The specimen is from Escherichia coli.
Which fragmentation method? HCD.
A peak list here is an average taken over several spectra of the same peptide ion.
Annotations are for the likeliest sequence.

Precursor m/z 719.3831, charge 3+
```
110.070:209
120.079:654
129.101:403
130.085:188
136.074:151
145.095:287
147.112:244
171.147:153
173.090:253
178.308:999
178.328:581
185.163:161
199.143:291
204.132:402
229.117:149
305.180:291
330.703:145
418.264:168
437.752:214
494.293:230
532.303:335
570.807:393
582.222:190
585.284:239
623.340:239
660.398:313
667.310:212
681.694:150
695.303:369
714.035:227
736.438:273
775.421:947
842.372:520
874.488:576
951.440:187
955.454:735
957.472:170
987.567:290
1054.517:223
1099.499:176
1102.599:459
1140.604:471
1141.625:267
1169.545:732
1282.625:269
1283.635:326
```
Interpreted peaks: 147.112 y1, 204.132 y2, 305.180 y3, 418.264 y4, 532.303 y5, 660.398 y6, 330.703 y6++, 775.421 y7, 874.488 y8, 437.752 y8++, 987.567 y9, 494.293 y9++, 1102.599 y10, 582.222 b6, 695.303 b7, 842.372 b8, 955.454 b9, 1054.517 b10, 1169.545 b11, 585.284 b11++, 1282.625 b12, 129.101 y1-H2O, 130.085 y1-NH3, 667.310 a7, 229.117 int. DL, 110.070 H immonium, 120.079 F immonium, 1283.635 b12 13C
Peptide call: GGTDNHLFLVDLVDKNLTGK (prob. 0.99)
Mods: none; Bonds covered: 14 of 19; From protein: Serine hydroxymethyltransferase (glyA, P0A825); Location: 312-331; Protein's organism: Escherichia coli; Order taken from the database: G1-H6